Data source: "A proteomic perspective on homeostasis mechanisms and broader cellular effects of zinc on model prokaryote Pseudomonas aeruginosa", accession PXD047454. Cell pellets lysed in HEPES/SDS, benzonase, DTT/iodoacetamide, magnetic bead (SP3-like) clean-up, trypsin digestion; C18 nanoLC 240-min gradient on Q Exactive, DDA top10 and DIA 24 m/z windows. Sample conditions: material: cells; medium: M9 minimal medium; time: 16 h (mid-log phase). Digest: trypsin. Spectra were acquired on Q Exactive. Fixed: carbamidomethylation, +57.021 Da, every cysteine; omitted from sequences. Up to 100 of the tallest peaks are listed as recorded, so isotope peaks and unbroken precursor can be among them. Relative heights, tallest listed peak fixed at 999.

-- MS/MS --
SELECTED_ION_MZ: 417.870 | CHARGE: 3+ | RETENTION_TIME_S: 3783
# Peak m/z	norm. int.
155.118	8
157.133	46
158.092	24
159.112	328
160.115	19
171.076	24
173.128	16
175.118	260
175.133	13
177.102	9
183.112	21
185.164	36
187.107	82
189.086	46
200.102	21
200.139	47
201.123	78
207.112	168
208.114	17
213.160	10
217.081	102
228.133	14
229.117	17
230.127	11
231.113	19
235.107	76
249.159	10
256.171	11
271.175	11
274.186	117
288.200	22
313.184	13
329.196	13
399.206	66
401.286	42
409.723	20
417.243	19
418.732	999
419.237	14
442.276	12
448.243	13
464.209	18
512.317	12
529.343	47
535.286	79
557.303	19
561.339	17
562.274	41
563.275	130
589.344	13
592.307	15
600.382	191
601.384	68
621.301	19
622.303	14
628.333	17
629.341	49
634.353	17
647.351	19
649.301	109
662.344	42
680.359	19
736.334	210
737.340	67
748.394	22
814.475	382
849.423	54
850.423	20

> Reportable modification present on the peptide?
No, none to report.

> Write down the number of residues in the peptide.
Residues: 11.

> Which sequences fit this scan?
SVTDLSSYSHR
Reliability: 99%
Also possible: -

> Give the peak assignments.
175.118 y1 +R; 399.206 y3 +SH; 562.274 y4 +Y; 649.301 y5 +S; 736.334 y6 +S; 849.423 y7 +L; 187.107 b2 +SV; 158.092 y1-NH3; 159.112 a2; 160.115 a2 isotope; 737.340 y6 isotope; 850.423 y7 isotope